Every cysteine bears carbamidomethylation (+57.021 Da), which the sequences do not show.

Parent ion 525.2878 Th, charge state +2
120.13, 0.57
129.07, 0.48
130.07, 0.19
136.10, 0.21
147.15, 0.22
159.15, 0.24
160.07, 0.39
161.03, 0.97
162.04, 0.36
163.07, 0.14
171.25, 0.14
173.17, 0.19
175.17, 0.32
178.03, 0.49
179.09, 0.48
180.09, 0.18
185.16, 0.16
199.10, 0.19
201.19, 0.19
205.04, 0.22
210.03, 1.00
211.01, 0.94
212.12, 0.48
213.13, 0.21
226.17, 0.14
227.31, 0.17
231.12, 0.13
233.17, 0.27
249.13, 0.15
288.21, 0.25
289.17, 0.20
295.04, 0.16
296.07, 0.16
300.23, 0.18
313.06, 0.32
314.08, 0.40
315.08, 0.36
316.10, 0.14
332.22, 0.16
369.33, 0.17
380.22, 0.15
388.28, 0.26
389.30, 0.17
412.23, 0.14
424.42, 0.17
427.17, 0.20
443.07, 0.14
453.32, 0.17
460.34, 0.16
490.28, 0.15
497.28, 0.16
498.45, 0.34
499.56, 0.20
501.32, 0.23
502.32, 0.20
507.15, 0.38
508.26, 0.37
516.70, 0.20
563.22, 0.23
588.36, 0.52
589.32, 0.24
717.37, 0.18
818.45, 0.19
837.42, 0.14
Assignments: none
Peptide candidates: unassigned
Precursor neutral mass: 1048.561 Da

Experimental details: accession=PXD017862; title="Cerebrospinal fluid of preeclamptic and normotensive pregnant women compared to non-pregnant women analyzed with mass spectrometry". The sample was sourced from Homo sapiens. Experimental condition: material: cerebrospinal fluid. The enzyme used for digestion was trypsin. The fragmentation method was HCD, and the measurements were made on Orbitrap Fusion Lumos. Fragment masses are of low resolution, good to about 0.5 m/z.